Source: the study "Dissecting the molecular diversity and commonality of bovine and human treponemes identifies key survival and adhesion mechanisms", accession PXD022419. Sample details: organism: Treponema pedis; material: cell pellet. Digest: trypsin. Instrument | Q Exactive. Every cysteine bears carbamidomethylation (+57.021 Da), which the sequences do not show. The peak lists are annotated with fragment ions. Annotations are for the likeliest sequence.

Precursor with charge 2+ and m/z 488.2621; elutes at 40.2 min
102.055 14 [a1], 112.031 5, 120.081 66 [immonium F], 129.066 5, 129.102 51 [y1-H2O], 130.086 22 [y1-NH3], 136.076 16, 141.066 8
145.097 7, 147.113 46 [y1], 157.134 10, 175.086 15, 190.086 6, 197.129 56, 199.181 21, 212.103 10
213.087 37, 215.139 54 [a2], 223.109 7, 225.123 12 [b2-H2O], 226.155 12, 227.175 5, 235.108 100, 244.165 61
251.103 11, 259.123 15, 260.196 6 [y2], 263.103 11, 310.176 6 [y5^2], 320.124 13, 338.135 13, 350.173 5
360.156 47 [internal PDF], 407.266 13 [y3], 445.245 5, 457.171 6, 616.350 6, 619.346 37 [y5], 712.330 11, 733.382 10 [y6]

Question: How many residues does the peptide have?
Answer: It contains 8 residues.

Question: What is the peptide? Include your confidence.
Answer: ELNPDFIK (near certain, 99%)